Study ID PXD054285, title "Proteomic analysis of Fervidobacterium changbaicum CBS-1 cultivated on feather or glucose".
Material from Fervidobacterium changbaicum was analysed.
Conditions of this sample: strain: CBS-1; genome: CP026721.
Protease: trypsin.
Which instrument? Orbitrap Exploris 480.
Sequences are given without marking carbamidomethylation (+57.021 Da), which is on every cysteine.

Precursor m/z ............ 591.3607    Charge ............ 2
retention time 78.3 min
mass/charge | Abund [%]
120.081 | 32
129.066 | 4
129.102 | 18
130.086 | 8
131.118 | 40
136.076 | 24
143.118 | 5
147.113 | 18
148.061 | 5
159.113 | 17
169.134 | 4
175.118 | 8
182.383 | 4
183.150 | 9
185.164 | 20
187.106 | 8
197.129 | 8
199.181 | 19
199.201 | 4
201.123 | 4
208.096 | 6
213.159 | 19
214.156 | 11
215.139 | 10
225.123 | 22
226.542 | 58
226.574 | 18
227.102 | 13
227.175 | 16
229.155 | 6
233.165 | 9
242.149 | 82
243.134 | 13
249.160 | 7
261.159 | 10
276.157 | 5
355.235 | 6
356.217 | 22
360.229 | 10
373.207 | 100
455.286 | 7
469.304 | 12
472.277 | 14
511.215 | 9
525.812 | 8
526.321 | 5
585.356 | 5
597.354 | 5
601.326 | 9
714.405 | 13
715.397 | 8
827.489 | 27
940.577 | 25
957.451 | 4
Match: LQILEIVPEK - secure, 99%
PTMs: none | Formula: C55H96N12O16 | Calculated mass: 1180.7067 Da | Precursor mass error: +0.1 ppm | Share of listed intensity explained: 62% | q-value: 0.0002 | Protein match: 4-hydroxy-3-methylbut-2-enyl diphosphate reductase (ispH, A0ABX5QSK3) | Organism: Fervidobacterium changbaicum
Fragment annotation: 147.113 y1, 276.157 y2, 373.207 y3, 472.277 y4, 585.356 y5, 714.405 y6, 827.489 y7, 940.577 y8, 242.149 b2, 355.235 b3, 597.354 b5, 129.102 y1-H2O, 130.086 y1-NH3, 525.812 y9-H2O^2, 225.123 b2-NH3, 214.156 a2, 169.134 VP-CO internal, 185.164 IV-CO internal, 197.129 VP internal, 199.181 IL-CO internal, 213.159 IV internal, 215.139 LE-CO internal, 227.102 PE internal, 227.175 IL internal, 243.134 LE internal, 356.217 ILE internal, 455.286 LEIV internal, 469.304 ILEI internal